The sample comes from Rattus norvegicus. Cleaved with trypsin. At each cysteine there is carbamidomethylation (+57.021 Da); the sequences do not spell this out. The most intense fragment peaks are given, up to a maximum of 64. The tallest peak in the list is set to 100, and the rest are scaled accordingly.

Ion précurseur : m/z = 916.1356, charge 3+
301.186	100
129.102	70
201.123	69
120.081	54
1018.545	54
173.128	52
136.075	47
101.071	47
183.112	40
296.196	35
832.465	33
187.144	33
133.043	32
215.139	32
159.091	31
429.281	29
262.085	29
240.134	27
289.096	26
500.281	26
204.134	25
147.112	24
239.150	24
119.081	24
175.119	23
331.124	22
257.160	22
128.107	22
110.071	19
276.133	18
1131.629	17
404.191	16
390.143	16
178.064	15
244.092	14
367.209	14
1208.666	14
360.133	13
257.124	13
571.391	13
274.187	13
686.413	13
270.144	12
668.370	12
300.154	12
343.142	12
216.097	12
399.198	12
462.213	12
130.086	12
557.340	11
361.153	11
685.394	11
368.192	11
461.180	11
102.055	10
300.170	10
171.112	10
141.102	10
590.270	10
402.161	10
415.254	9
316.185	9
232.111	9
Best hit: VTITCQASQDIGNNLIWFQQKPGK
P(correct): 0.90
Other contenders: none close
Modifications: only the fixed ones; Elemental formula: C121H192N34O37S; Calculated monoisotopic mass: 2745.3908 Da; Mass error: -2.1 ppm; Backbone bonds with an ion: 11 of 23; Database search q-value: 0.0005; Protein: Ig-like domain-containing protein (A0ABK0L1E8); Location: 28-51; Protein's organism: Rattus norvegicus; Neutral mass: 2745.385 Da; Order not shown by the fragments: V1-T2, I3-T4, C5-L15
Peak labels: {"Imm-Q": 101.071, "Imm-F": 120.081, "y1-H2O": 129.102, "y1-NH3": 130.086, "Imm-C(cam)": 133.043, "y1": 147.112, "Imm-W": 159.091, "internal IG": 171.112, "a2": 173.128, "b2-H2O": 183.112, "internal TI-CO": 187.144, "b2": 201.123, "y2": 204.134, "internal TI": 215.139, "internal SQ": 216.097, "internal QD": 244.092, "internal QQ": 257.124, "internal QK": 257.160, "internal TC": 262.085, "internal FQ": 276.133, "internal CQ": 289.096, "b3-H2O": 296.196, "internal IW": 300.170, "y3": 301.186, "internal TIT": 316.185, "internal SQD": 331.124, "internal CQA": 360.133, "internal TCQ": 390.143, "internal IGNN": 399.198, "internal ASQD": 402.161, "internal FQQ": 404.191, "b4": 415.254, "y4": 429.281, "internal TCQA": 461.180, "internal WFQ": 462.213, "y5": 557.340, "internal WFQQ": 590.270, "y6-NH3": 668.370, "y6": 685.394, "y7": 832.465, "y8": 1018.545, "y9": 1131.629}